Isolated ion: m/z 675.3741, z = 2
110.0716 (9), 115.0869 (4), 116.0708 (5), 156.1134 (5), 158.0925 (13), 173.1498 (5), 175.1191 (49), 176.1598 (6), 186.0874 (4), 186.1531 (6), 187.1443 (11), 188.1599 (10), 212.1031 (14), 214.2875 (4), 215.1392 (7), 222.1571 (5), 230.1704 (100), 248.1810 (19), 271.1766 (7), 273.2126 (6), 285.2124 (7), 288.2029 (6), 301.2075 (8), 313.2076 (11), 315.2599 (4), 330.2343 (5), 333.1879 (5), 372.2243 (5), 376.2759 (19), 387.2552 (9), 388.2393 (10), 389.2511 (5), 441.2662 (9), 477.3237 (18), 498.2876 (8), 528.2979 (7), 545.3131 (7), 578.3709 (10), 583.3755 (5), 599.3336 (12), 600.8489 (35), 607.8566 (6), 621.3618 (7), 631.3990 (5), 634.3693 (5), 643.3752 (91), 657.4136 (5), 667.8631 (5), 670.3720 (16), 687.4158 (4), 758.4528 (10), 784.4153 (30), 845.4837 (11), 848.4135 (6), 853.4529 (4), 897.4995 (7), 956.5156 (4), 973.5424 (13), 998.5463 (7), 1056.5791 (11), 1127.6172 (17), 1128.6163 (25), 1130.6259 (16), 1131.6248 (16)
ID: (tmt)-M(ox)QSAANITLR
Probability: 99%
Modified residues: a TMT 6/10/11-plex tag on the N-terminus and oxidation on M1 | Molecular formula: C53[13C]4H101N16[15N]O18S | Backbone bonds with an ion: 8 of 9 | Protein: Pyruvate kinase (PF3D7_0626800, C6KTA4) | Organism: Plasmodium falciparum | Cleavage: one end was not made by the enzyme | Order not shown by the fragments: A5-N6
Identified fragments:
y1-NH3+	158.0925
y1+	175.1191
cleaved tag	230.1704
y2-NH3+	271.1766
y2+	288.2029
y3-NH3+	372.2243
y3+	389.2511
b2-CH4SO+	441.2662
b3-CH4SO+	528.2979
b4-CH4SO+	599.3336
prec-CH4SO++	643.3752
b5-CH4SO+	670.3720
y6+	687.4158
y7+	758.4528
b6-CH4SO+	784.4153
y8+	845.4837
b6+	848.4135
b7-CH4SO+	897.4995
y9-NH3+	956.5156
y9+	973.5424
b8-CH4SO+	998.5463

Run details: Sampled organism(s): Plasmodium falciparum. Recorded for this sample: run type: fraction series; material: live cells; treatment: SC83288 dose series and vehicle (DMSO); thermal challenge temperature: 37 °C; TMT channels: 10-point SC83288 concentration range and DMSO; fraction: 8. Peptides were produced with trypsin as the protease. Instrument = Q Exactive; fragmentation = HCD.